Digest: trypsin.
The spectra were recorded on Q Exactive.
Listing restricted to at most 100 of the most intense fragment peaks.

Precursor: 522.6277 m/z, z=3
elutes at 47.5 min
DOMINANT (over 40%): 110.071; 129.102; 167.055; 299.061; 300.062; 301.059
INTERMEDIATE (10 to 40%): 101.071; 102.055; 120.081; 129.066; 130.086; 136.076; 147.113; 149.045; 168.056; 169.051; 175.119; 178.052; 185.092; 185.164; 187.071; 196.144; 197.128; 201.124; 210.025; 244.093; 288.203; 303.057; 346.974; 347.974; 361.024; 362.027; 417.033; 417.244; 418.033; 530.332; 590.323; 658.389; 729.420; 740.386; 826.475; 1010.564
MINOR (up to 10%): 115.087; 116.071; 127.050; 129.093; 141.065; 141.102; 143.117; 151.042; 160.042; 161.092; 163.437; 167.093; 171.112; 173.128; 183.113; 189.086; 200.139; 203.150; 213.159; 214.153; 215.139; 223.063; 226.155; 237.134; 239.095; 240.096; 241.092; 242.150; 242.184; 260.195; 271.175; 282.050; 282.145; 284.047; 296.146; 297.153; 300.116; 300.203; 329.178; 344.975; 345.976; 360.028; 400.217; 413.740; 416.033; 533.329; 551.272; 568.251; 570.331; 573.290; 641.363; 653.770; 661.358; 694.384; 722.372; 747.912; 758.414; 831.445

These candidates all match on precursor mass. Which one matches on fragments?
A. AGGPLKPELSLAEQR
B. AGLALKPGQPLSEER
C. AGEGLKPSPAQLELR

Choice C (AGEGLKPSPAQLELR). Looking at matched b and y ions, we get 3 for A, 4 for B and 12 for C.

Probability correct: 99%
Matched peaks: [(101.07, "a2"), (102.06, "immonium E"), (129.07, "b2"), (175.12, "y1"), (240.10, "b3-H2O"), (244.09, "internal GEG"), (271.18, "y2-NH3"), (282.15, "internal PSP"), (288.20, "y2"), (297.15, "internal PAQ"), (400.22, "y3-NH3"), (413.74, "y7(2+)"), (417.24, "y3"), (530.33, "y4"), (641.36, "y5-NH3"), (658.39, "y5"), (722.37, "b8-H2O"), (729.42, "y6"), (740.39, "b8"), (747.91, "y14(2+)"), (826.48, "y7"), (1010.56, "y9")]